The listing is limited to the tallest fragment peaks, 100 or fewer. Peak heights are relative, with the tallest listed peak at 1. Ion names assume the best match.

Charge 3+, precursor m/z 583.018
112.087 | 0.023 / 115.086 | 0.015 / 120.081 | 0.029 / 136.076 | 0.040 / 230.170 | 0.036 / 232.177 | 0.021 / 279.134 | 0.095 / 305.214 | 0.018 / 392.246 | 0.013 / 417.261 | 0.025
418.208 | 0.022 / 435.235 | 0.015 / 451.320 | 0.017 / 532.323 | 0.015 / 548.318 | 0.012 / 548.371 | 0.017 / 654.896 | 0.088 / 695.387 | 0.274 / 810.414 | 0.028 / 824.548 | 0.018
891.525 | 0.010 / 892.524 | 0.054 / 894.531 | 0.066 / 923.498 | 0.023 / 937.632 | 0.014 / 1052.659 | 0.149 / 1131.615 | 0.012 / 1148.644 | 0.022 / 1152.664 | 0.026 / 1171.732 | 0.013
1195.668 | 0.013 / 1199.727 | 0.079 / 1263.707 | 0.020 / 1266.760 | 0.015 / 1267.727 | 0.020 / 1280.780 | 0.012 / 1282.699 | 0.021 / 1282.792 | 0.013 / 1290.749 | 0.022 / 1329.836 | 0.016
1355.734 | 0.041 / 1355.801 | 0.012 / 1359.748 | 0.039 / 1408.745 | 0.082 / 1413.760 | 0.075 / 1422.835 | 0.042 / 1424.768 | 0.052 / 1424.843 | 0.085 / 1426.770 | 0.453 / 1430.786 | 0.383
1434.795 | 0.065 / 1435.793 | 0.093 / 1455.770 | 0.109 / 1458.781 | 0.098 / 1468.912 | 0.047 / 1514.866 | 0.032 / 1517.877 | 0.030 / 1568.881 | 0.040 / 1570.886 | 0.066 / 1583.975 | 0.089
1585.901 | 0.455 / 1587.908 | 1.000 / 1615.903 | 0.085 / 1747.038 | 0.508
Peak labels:
* 279.134 = y2
* 435.235 = y3
* 548.318 = y4
* 695.387 = y5
* 810.414 = y6
* 923.498 = y7
* 1355.801 = y8
* 392.246 = b1
* 824.548 = b2
* 937.632 = b3
* 1052.659 = b4
* 1199.727 = b5
* 1468.912 = b7
* 418.208 = y3-NH3
* 1171.732 = a5
* 1747.038 = precursor
* 112.087 = imm R-NH3
* 120.081 = imm F
* 136.076 = imm Y
* 305.214 = intact tag
Best match: (tmtpro)-SK(tmtpro)LDFLRPY (prob. 0.99)
Modifications: a TMTpro tag on the N-terminus and a TMTpro tag on K2
Calculated monoisotopic mass: 1746.0325 Da
Explained intensity: 26%
Bond coverage: 7 of 8
Measured neutral mass: 1746.032 Da
Peptide ends: one end was not made by the enzyme
Order taken from the database: P8-Y9

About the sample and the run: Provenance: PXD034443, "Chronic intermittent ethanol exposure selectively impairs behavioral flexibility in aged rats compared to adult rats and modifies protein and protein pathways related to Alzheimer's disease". The sample comes from Rattus norvegicus. Sample conditions: material: hippocampus; time: aged (70 weeks old at start); tmt mix: ethanol gavage and water gavage rats; fraction: 21. Enzymatic digestion was performed using trypsin. Instrument = Q Exactive HF.